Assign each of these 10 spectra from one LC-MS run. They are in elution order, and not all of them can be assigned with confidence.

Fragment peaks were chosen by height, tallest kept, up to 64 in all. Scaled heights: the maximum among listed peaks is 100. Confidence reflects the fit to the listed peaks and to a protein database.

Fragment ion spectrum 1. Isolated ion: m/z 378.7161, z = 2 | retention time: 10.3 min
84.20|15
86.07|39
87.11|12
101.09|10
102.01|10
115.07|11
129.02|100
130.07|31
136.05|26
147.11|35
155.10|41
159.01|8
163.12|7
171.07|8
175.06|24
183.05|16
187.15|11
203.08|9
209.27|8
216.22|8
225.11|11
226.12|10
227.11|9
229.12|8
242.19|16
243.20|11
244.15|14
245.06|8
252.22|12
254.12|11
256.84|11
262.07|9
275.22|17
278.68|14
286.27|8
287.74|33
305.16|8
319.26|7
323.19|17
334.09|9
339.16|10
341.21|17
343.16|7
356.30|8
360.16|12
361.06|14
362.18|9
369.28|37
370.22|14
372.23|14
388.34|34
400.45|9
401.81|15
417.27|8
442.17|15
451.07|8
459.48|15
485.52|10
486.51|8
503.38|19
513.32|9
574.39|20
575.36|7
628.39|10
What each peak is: 155.10 (a2+), 86.07 (Imm-L/I), 147.11 (y1+), 388.34 (y3+), 287.74 (y5++), 574.39 (y5+), 503.38 (y4+), 323.19 (y6++), 275.22 (y2+), 183.05 (b2+), 252.22 (y4++), 254.12 (b3+), 628.39 (y6-NH3+), 575.36 (y5+ iso1)
Possible sequences: {"(-17.03)-QAADLKK": "high"}
Intensity explained: 31%; Residues whose order the peaks leave open: none

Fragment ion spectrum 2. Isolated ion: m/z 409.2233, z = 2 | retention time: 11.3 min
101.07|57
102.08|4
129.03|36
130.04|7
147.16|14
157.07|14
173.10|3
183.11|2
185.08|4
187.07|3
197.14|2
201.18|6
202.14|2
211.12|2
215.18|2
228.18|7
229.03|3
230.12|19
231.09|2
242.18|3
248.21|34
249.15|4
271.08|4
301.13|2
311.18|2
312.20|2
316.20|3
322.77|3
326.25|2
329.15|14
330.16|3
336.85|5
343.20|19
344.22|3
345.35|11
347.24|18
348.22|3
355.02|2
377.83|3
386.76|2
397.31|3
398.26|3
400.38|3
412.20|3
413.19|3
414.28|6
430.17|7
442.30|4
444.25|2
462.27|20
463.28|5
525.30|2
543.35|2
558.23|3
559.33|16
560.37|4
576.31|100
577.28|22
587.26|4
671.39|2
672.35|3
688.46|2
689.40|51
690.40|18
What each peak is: 576.31 (y5+), 101.07 (a2+), 689.40 (y6+), 129.03 (b2+), 248.21 (y2+), 577.28 (y5+ iso1), 462.27 (y4+), 230.12 (y2-H2O+), 690.40 (y6+ iso1), 347.24 (y3+), 559.33 (y5-NH3+), 147.16 (y1+), 329.15 (y3-H2O+), 345.35 (y6++), 463.28 (y4+ iso1), 560.37 (y5-NH3+ iso1), 242.18 (b3+), 672.35 (y6-NH3+), 444.25 (y4-H2O+)
Possible sequences: {"GAINDVTK": "high"}
Intensity explained: 72%; Residues whose order the peaks leave open: G1-A2

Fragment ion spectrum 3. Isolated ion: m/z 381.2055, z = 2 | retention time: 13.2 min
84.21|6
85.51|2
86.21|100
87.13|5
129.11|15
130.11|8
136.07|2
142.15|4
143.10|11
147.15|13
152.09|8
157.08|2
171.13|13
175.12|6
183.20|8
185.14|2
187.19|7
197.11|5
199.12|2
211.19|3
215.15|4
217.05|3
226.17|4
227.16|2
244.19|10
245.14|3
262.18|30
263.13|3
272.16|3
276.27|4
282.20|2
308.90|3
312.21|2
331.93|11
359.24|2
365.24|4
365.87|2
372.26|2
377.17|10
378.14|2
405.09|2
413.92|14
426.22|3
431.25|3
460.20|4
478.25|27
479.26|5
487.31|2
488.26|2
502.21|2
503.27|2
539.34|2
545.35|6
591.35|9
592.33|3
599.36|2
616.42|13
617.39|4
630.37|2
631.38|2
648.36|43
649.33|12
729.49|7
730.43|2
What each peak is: 648.36 (y6+), 262.18 (y2+), 478.25 (y4+), 129.11 (y1-H2O+), 171.13 (b2+), 147.15 (y1+), 649.33 (y6+ iso1), 143.10 (a2+), 377.17 (y3+), 244.19 (y2-H2O+), 591.35 (y5+), 479.26 (y4+ iso1), 460.20 (y4-H2O+), 592.33 (y5+ iso1), 630.37 (y6-H2O+), 359.24 (y3-H2O+), 378.14 (y3+ iso1)
Possible sequences: {"LGITDDK": "very high"}
Intensity explained: 42%; Residues whose order the peaks leave open: none

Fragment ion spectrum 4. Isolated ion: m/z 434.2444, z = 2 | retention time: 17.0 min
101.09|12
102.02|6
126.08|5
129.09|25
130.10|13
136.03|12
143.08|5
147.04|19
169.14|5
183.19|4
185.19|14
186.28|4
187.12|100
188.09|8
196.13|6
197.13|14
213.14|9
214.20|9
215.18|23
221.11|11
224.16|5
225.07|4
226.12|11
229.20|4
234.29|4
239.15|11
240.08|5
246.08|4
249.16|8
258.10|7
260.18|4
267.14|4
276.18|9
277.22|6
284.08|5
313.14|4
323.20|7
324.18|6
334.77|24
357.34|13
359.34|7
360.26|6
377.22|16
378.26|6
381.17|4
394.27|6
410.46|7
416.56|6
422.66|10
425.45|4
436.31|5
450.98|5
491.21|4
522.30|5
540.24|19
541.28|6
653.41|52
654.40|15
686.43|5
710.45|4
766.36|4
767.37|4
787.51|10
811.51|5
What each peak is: 187.12 (a2+), 653.41 (y5+), 129.09 (y1-H2O+), 215.18 (b2+), 147.04 (y1+), 540.24 (y4+), 377.22 (y3+), 654.40 (y5+ iso1), 197.13 (b2-H2O+), 136.03 (Imm-Y), 276.18 (y2+), 541.28 (y4+ iso1), 522.30 (y4-H2O+), 491.21 (b4+), 766.36 (y6+)
Possible sequences: {"TLLYTEK": "very high"}
Intensity explained: 49%; Residues whose order the peaks leave open: none

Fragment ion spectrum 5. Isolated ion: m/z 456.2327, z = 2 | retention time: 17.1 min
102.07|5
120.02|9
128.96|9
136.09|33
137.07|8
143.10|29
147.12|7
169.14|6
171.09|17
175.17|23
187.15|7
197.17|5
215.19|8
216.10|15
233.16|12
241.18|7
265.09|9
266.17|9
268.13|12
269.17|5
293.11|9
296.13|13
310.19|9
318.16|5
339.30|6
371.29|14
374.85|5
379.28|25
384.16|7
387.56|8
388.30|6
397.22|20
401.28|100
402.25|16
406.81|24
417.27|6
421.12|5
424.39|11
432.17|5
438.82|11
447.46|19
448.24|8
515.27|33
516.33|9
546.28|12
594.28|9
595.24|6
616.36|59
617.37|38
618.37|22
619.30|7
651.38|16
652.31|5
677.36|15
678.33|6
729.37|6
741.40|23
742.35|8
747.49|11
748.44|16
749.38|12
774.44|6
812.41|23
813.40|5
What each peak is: 401.28 (y3+), 616.36 (y5+), 515.27 (y4+), 379.28 (b4-H2O+), 175.17 (y1+), 397.22 (b4+), 447.46 (prec-H2O++), 402.25 (y3+ iso1), 296.13 (b3+), 268.13 (a3+), 516.33 (y4+ iso1), 384.16 (y3-NH3+), 729.37 (y6+)
Possible sequences: {"(-17.03)-QAITNPER": "moderate"}

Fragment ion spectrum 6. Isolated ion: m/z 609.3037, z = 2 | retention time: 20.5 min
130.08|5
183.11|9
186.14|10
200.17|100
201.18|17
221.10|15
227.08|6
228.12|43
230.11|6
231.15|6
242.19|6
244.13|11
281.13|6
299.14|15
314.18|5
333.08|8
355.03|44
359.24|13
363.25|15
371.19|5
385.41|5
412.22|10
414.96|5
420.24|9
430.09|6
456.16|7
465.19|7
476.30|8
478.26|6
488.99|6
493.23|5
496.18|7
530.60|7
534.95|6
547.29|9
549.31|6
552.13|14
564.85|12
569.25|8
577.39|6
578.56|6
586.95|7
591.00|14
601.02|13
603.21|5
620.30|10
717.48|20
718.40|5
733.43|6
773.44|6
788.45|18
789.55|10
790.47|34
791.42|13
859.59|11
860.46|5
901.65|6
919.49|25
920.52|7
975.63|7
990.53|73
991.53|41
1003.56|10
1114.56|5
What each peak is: 200.17 (a2+), 990.53 (y10+), 228.12 (b2+), 991.53 (y10+ iso1), 790.47 (y8+), 919.49 (y9+), 299.14 (b3+), 791.42 (y8+ iso1), 620.30 (y6+), 420.24 (y4+), 333.08 (y3+), 920.52 (y9+ iso1), 549.31 (y5+), 733.43 (y7+), 281.13 (b3-H2O+), 773.44 (y8-NH3+), 130.08 (y1-NH3+), 603.21 (y6-NH3+)
Possible sequences: {"NIAEGLAESDAK": "very high"}
Intensity explained: 49%; Residues whose order the peaks leave open: N1-I2, D10-K12

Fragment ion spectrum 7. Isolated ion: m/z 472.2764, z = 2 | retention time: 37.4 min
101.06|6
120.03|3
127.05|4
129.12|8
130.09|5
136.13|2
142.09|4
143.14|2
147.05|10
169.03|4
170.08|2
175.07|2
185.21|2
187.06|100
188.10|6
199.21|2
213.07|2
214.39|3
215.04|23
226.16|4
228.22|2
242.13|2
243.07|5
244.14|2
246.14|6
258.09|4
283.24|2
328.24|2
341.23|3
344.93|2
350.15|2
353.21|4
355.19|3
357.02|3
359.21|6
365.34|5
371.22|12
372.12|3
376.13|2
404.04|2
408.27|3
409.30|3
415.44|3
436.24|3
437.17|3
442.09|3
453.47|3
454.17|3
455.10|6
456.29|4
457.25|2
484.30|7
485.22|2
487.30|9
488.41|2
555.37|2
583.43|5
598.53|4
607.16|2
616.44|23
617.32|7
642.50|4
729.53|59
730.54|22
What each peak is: 187.06 (a2+), 729.53 (y6+), 616.44 (y5+), 215.04 (b2+), 730.54 (y6+ iso1), 147.05 (y1+), 487.30 (y4+), 129.12 (y1-H2O+), 617.32 (y5+ iso1), 246.14 (y2+), 359.21 (y3+), 341.23 (y3-H2O+), 328.24 (b3+), 488.41 (y4+ iso1)
Possible sequences: {"DVLEQLVK": "high"}
Intensity explained: 62%; Residues whose order the peaks leave open: D1-V2

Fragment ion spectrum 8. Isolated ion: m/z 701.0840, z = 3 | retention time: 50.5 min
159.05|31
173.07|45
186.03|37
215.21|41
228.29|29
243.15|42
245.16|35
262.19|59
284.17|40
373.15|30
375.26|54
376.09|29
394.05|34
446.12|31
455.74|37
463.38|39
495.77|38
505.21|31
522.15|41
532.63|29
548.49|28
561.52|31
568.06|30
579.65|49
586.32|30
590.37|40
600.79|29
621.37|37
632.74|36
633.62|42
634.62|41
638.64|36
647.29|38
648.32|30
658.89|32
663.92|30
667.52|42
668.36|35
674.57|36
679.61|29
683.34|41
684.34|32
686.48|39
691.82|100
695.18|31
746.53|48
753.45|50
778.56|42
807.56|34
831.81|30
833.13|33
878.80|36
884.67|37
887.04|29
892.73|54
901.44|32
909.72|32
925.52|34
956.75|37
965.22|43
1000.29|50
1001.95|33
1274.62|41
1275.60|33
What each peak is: none made
Possible sequences: not identified

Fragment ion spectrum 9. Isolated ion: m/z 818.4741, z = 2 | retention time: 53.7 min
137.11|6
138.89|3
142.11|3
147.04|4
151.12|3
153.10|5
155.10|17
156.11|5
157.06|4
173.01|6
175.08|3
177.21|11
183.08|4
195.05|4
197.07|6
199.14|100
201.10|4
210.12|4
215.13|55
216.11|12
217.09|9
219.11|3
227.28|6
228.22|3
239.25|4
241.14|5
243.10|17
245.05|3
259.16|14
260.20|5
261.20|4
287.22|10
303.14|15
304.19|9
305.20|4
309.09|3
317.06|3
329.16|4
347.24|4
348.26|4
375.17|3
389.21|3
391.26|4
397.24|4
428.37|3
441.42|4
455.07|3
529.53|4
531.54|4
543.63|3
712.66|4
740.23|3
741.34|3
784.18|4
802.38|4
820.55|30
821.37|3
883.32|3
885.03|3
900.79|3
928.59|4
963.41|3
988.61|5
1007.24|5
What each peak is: none made
Possible sequences: unidentified

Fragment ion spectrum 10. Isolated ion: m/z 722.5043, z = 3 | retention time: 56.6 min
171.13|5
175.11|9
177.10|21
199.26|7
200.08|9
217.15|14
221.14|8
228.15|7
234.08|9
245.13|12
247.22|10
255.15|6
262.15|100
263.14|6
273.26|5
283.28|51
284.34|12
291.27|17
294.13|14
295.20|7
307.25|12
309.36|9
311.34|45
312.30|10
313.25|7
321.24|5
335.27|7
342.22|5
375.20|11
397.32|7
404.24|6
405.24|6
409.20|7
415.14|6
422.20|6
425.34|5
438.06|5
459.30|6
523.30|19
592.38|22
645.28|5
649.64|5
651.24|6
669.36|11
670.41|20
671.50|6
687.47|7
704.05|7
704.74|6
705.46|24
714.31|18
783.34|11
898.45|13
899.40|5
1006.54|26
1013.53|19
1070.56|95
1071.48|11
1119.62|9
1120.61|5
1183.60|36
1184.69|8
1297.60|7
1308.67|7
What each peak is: none made
Possible sequences: no confident match

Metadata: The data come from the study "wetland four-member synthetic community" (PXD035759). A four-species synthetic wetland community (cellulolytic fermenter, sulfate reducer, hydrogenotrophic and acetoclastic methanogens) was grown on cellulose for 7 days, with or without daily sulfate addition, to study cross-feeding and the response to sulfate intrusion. Sample details: organism: Ruminiclostridium cellulolyticum + Desulfovibrio vulgaris + Methanospirillum hungatei + Methanosaeta concilii; strain: H10 + Hildenborough + JF-1 + GP6; material: cells (quad-culture cell pellet); medium: modified VM medium with 10 g/L cellulose. Digested with trypsin. Instrument: LTQ Orbitrap Elite; fragmentation: HCD. Fragments were measured at unit resolution, so match them within 0.5 m/z.